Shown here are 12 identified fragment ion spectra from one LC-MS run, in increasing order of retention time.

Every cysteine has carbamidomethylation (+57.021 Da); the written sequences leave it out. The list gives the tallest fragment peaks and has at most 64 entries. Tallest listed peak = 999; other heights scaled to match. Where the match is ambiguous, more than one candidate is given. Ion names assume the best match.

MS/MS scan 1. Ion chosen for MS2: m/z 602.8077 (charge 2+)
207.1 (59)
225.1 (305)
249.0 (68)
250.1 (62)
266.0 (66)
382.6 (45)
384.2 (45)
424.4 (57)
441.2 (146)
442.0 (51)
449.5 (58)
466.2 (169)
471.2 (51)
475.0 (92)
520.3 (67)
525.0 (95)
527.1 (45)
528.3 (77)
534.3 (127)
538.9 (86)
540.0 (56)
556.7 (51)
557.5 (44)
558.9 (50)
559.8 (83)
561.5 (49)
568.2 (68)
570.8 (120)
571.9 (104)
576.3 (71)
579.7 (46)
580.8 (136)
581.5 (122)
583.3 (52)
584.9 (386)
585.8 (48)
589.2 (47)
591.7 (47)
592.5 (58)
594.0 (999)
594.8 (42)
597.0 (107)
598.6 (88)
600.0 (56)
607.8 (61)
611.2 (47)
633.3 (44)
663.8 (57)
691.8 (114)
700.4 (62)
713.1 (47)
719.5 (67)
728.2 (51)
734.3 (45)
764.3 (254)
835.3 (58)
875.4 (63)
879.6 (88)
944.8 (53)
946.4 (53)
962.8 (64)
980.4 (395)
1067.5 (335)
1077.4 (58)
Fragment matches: [(466.2, "y4"), (764.3, "y7"), (879.6, "y8"), (980.4, "y9"), (1067.5, "y10"), (534.3, "y10 2+"), (225.1, "b2"), (441.2, "b4"), (611.2, "b6"), (576.3, "y5-H2O"), (207.1, "b2-H2O"), (594.0, "prec-H2O 2+")]
Hits:
1. HSTDGLKGFSR - almost certain, 99%
Modifications: none
Precursor mass error: +1.0 ppm
Cleavages seen: 6 of 10
Protein match: Protein disulfide-isomerase (pdi-3, G5ED07)

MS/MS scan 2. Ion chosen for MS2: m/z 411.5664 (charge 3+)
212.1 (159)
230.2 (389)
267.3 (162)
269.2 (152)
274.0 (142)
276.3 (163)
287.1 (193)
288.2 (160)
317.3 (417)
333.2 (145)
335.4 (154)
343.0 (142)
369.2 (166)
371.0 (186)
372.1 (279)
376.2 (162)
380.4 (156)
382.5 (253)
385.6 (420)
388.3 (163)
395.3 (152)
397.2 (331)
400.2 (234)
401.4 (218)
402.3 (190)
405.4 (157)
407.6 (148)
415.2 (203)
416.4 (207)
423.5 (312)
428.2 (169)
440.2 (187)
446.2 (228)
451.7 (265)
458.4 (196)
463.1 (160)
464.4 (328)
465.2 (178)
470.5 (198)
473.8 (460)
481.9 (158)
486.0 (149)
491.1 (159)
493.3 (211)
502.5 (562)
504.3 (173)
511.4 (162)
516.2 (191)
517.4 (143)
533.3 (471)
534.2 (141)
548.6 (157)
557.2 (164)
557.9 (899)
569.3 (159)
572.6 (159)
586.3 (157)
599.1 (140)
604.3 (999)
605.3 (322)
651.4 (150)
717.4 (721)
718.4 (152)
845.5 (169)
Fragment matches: [(317.3, "y3"), (446.2, "y4"), (533.3, "y5"), (267.3, "y5 2+"), (604.3, "y6"), (717.4, "y7"), (845.5, "y8"), (423.5, "y8 2+"), (473.8, "y9 2+"), (502.5, "y10 2+"), (230.2, "b2"), (287.1, "b3"), (516.2, "b5"), (212.1, "b2-H2O"), (269.2, "b3-H2O"), (534.2, "y5 iso1"), (605.3, "y6 iso1"), (718.4, "y7 iso1")]
Hits:
1. TQGTKIASEGLK - almost certain, 99%
Modifications: none
Precursor mass error: +0.1 ppm
Cleavages seen: 8 of 11
Protein match: Small ribosomal subunit protein eS1 (rps-3A, P48154)

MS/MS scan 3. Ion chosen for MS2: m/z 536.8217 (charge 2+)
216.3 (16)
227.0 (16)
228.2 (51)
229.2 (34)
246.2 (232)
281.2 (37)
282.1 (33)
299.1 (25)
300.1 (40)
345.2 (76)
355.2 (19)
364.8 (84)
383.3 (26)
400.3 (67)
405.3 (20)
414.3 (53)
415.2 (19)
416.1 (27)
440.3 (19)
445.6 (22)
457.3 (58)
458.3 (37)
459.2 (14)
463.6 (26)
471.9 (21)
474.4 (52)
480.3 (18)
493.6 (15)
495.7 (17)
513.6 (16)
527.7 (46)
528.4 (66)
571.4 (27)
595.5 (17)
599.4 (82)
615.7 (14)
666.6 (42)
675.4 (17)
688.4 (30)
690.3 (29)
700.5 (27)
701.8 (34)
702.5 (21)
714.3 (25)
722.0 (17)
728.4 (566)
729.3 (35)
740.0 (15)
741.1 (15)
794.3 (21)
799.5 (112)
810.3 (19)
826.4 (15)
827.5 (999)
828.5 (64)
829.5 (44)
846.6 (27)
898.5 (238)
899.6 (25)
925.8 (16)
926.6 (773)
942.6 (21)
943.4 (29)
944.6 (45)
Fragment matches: [(246.2, "y2"), (345.2, "y3"), (474.4, "y4"), (690.3, "y6"), (846.6, "y7"), (383.3, "b3"), (599.4, "b5"), (728.4, "b6"), (364.8, "b6 2+"), (827.5, "b7"), (926.6, "b8"), (228.2, "y2-H2O"), (457.3, "y4-NH3"), (942.6, "y8-NH3"), (799.5, "a7"), (898.5, "a8"), (729.3, "b6 iso1")]
Hits:
1. IIRSEEVVK - almost certain, 99%
Modifications: none
Precursor mass error: +0.0 ppm
Cleavages seen: 6 of 8
Protein match: Large ribosomal subunit protein uL4 (rpl-4, O02056)

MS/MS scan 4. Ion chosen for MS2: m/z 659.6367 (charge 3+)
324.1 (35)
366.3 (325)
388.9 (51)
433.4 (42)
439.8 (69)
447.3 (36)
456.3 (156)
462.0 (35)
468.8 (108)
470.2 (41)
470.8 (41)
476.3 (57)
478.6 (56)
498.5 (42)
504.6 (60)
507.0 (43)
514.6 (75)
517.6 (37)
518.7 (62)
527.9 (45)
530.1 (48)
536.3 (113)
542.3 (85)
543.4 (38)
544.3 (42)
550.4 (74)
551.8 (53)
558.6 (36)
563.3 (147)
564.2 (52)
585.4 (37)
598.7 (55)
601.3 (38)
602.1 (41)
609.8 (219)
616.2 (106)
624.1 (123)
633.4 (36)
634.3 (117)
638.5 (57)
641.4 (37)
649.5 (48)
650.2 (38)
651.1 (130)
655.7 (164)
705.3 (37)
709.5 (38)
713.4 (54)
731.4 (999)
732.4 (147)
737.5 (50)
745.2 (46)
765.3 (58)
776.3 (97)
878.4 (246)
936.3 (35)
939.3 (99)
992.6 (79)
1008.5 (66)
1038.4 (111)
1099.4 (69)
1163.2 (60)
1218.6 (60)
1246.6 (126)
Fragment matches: [(476.3, "y6"), (563.3, "y7"), (634.3, "y8"), (731.4, "y9"), (366.3, "y9 2+"), (878.4, "y10"), (439.8, "y10 2+"), (1038.4, "y11"), (705.3, "b6"), (776.3, "b7"), (939.3, "b8"), (1099.4, "b9"), (1246.6, "b10"), (624.1, "b10 2+"), (564.2, "y7 iso1"), (732.4, "y9 iso1")]
Hits:
1. DRKSMSAYCFPASGGSGAK - highly likely, 90%
Modifications: only the fixed ones
Precursor mass error: +0.1 ppm
Cleavages seen: 8 of 18
Protein match: Calcium-transporting ATPase (sca-1, G5EEK8)

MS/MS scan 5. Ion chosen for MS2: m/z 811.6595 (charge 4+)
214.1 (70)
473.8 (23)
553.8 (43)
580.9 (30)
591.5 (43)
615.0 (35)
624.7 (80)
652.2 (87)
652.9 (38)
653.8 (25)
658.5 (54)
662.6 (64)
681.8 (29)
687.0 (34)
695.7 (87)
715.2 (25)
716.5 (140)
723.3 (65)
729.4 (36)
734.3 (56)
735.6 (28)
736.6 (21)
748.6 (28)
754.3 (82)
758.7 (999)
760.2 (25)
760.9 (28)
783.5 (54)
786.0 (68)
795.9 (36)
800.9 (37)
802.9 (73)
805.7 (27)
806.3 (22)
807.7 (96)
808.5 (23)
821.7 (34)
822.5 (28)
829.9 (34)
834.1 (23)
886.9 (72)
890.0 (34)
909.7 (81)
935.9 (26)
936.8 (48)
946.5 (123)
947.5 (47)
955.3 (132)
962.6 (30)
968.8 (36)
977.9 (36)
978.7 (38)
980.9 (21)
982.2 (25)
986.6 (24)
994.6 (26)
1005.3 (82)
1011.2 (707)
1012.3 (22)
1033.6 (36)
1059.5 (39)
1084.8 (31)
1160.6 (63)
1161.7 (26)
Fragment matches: [(946.5, "y8"), (1059.5, "y9"), (1160.6, "y10"), (821.7, "y15 2+"), (890.0, "y16 2+"), (955.3, "y25 3+"), (1011.2, "y27 3+"), (214.1, "b2"), (695.7, "b19 3+"), (1005.3, "y27-NH3 3+ or y27-H2O 3+"), (947.5, "y8 iso1"), (1161.7, "y10 iso1")]
Hits:
1. NVPAHCSPAFRDIHPGDLVTIGECRPLSK - highly likely, 90%
Modifications: only the fixed ones
Precursor mass error: +0.4 ppm
Cleavages seen: 7 of 28
Protein match: Small ribosomal subunit protein uS17 (rps-11, Q20206)

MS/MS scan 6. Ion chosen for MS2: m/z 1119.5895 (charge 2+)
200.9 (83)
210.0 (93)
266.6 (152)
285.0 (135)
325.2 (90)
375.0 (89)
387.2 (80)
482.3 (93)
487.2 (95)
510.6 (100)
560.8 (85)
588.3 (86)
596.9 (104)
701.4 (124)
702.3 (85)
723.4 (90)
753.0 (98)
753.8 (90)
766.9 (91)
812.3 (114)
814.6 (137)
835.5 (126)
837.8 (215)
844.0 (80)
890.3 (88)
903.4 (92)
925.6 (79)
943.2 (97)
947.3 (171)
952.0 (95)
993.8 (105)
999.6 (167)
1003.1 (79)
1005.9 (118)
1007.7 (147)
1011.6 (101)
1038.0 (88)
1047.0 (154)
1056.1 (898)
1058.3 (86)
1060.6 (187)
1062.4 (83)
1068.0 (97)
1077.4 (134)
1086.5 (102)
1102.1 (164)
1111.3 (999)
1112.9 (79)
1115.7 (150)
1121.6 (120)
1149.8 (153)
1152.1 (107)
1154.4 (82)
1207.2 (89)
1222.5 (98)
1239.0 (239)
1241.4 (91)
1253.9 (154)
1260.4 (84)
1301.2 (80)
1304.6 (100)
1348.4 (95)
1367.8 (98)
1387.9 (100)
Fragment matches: [(701.4, "y6"), (482.3, "b4"), (723.4, "b7"), (835.5, "b8-NH3")]
Hits:
1. KHTDAVAELTDQLDQLNKAK - highly likely, 90%
Modifications: none
Precursor mass error: -0.3 ppm
Cleavages seen: 3 of 19
Protein match: Myosin-4 (unc-54, P02566)

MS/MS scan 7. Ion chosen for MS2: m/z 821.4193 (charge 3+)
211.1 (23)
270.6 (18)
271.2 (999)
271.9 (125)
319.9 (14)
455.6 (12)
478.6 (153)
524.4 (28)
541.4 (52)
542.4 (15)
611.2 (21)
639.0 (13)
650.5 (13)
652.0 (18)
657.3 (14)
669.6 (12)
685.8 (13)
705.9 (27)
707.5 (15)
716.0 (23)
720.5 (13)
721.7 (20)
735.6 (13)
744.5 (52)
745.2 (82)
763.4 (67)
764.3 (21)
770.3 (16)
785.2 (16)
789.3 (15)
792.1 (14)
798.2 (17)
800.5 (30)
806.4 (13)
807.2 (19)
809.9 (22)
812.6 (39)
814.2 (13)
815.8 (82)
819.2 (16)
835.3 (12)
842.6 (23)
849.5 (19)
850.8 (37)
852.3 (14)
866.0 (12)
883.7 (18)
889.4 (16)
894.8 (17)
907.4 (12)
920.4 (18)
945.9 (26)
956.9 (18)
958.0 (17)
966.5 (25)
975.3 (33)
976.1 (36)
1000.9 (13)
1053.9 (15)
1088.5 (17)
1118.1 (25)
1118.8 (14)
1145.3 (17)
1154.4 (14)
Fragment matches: [(541.4, "y4"), (478.6, "y7 2+"), (744.5, "y13 2+"), (850.8, "y15 2+"), (1118.1, "y20 2+"), (763.4, "b7"), (975.3, "b9"), (611.2, "b12 2+"), (524.4, "y4-NH3"), (211.1, "b2-NH3"), (271.2, "y4 2+ or y2-NH3"), (815.8, "prec-H2O 3+"), (542.4, "y4 iso1"), (764.3, "b7 iso1")]
Hits:
1. ARSFSTIPDSASATDLWDPRLR - almost certain, 99%
Modifications: none
Precursor mass error: +0.4 ppm
Cleavages seen: 6 of 21
Protein match: Alternative N-terminal open reading frame of ZYX-1 (azyx-1, A0A9J5HVW4)

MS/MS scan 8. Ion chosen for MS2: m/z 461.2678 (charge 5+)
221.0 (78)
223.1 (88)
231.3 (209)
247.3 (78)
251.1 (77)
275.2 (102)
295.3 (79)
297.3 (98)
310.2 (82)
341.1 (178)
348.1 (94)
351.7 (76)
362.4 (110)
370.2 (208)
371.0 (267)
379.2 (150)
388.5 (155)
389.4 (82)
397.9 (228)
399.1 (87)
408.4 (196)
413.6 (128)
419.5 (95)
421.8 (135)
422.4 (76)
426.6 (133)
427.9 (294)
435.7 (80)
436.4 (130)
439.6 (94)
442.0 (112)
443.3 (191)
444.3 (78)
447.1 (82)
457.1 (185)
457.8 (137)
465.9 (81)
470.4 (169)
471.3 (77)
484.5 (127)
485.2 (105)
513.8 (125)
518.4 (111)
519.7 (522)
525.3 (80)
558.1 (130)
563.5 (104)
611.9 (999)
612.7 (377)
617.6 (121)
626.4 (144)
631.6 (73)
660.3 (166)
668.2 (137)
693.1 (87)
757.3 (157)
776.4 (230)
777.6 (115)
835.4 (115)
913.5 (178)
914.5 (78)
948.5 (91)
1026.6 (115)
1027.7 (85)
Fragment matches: [(275.2, "y2"), (251.1, "y4 2+"), (776.4, "y7"), (913.5, "y8"), (1026.6, "y9"), (513.8, "y9 2+"), (563.5, "y10 2+"), (611.9, "y11 2+"), (435.7, "b8 2+"), (370.2, "b7 2+ or y3-H2O"), (777.6, "y7 iso1"), (914.5, "y8 iso1"), (1027.7, "y9 iso1")]
Hits:
1. IGGPEERMPIPVIHAFGILKK - almost certain, 99%
Modifications: none
Precursor mass error: -0.2 ppm
Cleavages seen: 8 of 20
Protein match: Probable fumarate hydratase, mitochondrial (fum-1, O17214)

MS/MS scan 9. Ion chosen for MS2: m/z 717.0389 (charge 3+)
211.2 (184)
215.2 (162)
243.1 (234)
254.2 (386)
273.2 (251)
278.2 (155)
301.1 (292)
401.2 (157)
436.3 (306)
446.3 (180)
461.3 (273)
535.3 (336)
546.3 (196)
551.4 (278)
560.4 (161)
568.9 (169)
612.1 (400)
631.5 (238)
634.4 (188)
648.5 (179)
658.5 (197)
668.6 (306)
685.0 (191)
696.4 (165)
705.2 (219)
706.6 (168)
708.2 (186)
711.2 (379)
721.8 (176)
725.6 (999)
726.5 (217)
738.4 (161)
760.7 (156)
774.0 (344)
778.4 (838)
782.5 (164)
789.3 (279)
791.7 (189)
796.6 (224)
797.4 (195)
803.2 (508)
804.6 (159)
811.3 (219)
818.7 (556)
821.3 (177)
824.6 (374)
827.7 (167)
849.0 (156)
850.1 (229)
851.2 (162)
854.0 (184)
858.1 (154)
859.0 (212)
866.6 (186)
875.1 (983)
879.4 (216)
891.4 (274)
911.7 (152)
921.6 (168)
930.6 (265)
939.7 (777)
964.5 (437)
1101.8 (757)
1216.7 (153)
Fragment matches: [(461.3, "y4"), (560.4, "y5"), (631.5, "y6"), (778.4, "y7"), (891.4, "y8"), (446.3, "y8 2+"), (1101.8, "y10"), (551.4, "y10 2+"), (1216.7, "y11"), (774.0, "y14 2+"), (824.6, "y15 2+"), (875.1, "y16 2+"), (939.7, "y17 2+"), (401.2, "b4"), (254.2, "b3-H2O"), (711.2, "prec-H2O 3+")]
Hits:
1. ASLETTNDTDPLIFAVGEKK - almost certain, 99%
Modifications: none
Precursor mass error: -0.1 ppm
Cleavages seen: 11 of 19
Protein match: PAT complex subunit CCDC47 (ccdc-47, Q23382)

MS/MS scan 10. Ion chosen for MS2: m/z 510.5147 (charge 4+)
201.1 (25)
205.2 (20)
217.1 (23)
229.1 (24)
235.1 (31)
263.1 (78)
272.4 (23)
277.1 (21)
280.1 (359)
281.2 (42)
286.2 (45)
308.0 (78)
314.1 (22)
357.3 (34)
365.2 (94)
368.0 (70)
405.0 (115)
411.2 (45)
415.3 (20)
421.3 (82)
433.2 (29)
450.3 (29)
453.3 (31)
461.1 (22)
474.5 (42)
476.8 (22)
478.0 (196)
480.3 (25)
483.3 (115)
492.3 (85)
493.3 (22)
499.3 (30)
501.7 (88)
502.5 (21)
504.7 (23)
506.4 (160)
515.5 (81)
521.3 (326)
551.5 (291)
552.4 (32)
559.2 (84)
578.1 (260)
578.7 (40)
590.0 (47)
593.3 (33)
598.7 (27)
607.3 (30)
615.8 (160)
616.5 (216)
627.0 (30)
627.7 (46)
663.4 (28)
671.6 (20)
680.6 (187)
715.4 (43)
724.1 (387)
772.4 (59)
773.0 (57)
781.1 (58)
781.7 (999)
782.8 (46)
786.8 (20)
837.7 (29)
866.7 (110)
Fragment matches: [(421.3, "y7 2+"), (478.0, "y8 2+"), (551.5, "y9 2+"), (615.8, "y10 2+"), (680.6, "y11 2+"), (724.1, "y12 2+"), (483.3, "y12 3+"), (781.7, "y13 2+"), (521.3, "y13 3+"), (559.2, "y14 3+"), (866.7, "y15 2+"), (578.1, "y15 3+"), (308.0, "b2"), (365.2, "b3"), (593.3, "b5"), (280.1, "a2"), (506.4, "prec-H2O 4+")]
Hits:
1. CFGIDSEEFLKALTRPR - almost certain, 99%
Modifications: only the fixed ones
Precursor mass error: -0.4 ppm
Cleavages seen: 9 of 16
Protein match: Myosin-2 (myo-2, P12845)

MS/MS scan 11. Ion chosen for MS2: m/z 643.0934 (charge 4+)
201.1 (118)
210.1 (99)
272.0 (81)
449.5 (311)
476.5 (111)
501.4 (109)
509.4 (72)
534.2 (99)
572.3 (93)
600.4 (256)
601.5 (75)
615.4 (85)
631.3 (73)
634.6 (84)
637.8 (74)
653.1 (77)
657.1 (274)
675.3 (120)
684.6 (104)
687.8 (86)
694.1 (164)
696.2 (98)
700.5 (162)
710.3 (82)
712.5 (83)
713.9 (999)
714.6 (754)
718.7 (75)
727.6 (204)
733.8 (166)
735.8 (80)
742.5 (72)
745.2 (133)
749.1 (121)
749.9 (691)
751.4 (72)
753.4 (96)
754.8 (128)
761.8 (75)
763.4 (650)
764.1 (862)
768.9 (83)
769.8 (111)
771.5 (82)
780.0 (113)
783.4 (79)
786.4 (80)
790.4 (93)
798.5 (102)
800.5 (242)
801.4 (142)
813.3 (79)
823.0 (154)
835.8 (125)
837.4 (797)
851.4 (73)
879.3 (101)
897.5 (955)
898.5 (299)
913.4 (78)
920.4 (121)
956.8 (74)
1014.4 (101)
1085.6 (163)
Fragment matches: [(501.4, "y3"), (600.4, "y4"), (800.5, "y6"), (897.5, "y7"), (449.5, "y7 2+"), (714.6, "y12 2+"), (835.8, "y14 2+"), (913.4, "y15 2+"), (657.1, "b12 2+"), (713.9, "b13 2+"), (476.5, "b13 3+"), (763.4, "b14 2+"), (509.4, "b14 3+"), (837.4, "b15 2+"), (783.4, "y6-NH3"), (601.5, "y4 iso1"), (801.4, "y6 iso1"), (898.5, "y7 iso1")]
Hits:
1. TNDRSVARELGINVFPSLVYYR - almost certain, 99%
Modifications: none
Precursor mass error: -0.1 ppm
Cleavages seen: 10 of 21
Protein match: Thioredoxin domain-containing protein (CELE_D2092.4, P91194)

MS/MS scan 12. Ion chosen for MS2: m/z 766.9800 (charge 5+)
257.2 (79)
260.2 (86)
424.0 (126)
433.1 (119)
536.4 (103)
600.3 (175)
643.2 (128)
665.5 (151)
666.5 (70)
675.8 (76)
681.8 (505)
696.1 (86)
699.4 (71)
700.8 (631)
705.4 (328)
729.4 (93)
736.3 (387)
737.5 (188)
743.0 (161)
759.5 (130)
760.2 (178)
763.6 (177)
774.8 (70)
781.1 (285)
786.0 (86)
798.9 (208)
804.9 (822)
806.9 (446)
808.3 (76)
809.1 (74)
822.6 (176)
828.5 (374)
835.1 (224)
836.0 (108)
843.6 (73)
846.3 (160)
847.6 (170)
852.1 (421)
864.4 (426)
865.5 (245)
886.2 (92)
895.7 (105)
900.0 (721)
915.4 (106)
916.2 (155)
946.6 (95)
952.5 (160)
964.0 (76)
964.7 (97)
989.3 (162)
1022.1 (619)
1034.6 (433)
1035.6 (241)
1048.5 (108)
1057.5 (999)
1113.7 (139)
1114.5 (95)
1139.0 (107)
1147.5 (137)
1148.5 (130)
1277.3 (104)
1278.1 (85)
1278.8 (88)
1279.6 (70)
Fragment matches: [(260.2, "y2"), (665.5, "y5"), (736.3, "y6"), (864.4, "y7"), (1034.6, "y9"), (1147.5, "y10"), (1278.8, "y11"), (700.8, "b11 2+"), (806.9, "b13 2+"), (835.1, "b14 2+"), (964.0, "b16 2+"), (705.4, "b18 3+"), (1113.7, "b19 2+"), (743.0, "b19 3+"), (804.9, "b21 3+"), (828.5, "b22 3+"), (1277.3, "b23 2+"), (852.1, "b23 3+"), (536.4, "y4 or b8 2+"), (895.7, "y17 2+ or b24 3+"), (763.6, "prec-H2O 5+"), (666.5, "y5 iso1"), (737.5, "y6 iso1"), (865.5, "y7 iso1"), (1035.6, "y9 iso1"), (1279.6, "y11 iso1")]
Hits:
1. FKQRPREEQAEPDGEEDALNAAAMLGIQAEEFLK - almost certain, 99%
Modifications: none
Precursor mass error: +1.4 ppm
Cleavages seen: 15 of 33
Protein match: Myosin-3 (myo-3, P12844)

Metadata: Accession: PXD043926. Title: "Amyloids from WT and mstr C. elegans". The sample was prepared from Caenorhabditis elegans. Experimental condition: strain: N2; genotype: wild type; material: whole worms; time: young adult; extract: amyloid enrichment (water-recovered, NaCl-precipitated insoluble fraction). Digestion enzyme: trypsin. The fragmentation method was HCD, and the measurements were made on Orbitrap Fusion Lumos. Fragment masses are of low resolution, good to about 0.5 m/z.